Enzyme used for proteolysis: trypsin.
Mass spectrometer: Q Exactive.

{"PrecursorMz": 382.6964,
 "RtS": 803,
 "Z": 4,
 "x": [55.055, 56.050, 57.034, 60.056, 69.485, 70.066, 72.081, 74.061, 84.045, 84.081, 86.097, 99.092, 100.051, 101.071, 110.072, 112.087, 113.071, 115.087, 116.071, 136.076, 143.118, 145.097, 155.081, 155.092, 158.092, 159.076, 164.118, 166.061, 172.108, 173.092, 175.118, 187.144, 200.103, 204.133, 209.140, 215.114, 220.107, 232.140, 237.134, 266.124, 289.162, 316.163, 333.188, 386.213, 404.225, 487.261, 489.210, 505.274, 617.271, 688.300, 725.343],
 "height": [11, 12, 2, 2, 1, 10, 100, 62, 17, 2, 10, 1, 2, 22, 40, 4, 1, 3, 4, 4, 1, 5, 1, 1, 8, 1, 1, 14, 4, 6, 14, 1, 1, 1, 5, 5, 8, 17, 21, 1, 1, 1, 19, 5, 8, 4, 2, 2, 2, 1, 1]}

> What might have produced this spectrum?
VHTSYHQAVTATGR
Match confidence: very strong, 99%

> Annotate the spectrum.
y1 +R at 175.118; y2 +G at 232.140; y3 +T at 333.188; y4 +A at 404.225; y5 +T at 505.274; b2 +VH at 237.134; b6 at 725.343; y1-NH3 at 158.092; y2-NH3 at 215.114; y3-NH3 at 316.163; y4-H2O at 386.213; y5-H2O at 487.261; a2 at 209.140; TA-CO internal at 145.097; TA-H2O internal at 155.081; TG internal at 159.076; QA-CO internal at 172.108; TA internal at 173.092; QA internal at 200.103; HQ internal at 266.124; HTSY internal at 489.210; imm V at 72.081; imm T at 74.061; imm Q-NH3 at 84.045; imm Q at 101.071; imm H at 110.072; imm R-NH3 at 112.087; imm Y at 136.076

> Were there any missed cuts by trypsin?
Zero missed sites.

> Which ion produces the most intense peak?
The ion imm V gives the peak at m/z 72.081; it corresponds to the immonium ion of valine.